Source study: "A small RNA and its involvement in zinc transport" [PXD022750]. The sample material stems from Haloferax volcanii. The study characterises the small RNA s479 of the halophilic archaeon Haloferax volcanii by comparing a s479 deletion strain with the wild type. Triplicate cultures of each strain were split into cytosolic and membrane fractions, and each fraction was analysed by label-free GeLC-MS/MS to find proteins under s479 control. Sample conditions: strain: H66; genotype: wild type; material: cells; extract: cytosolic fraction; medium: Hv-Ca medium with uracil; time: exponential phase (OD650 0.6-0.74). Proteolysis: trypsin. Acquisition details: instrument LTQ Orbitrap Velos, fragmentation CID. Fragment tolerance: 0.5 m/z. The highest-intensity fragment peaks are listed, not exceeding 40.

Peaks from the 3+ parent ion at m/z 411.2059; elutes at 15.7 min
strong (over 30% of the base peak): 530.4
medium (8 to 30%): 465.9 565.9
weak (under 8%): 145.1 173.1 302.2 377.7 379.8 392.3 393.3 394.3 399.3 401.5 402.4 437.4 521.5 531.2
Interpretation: TAEGDGGEALRR (confident)
Calculated mass: 1230.5953 Da; Error: +0.5 ppm; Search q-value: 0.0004; Organism: Haloferax volcanii; Precursor neutral mass: 1230.596 Da; Order taken from the database: G4-D5, G6-R12
Explained peaks:
145.1 a2
173.1 b2
379.8 y7^2+
465.9 y9^2+
521.5 y10-H2O^2+
530.4 y10^2+
565.9 y11^2+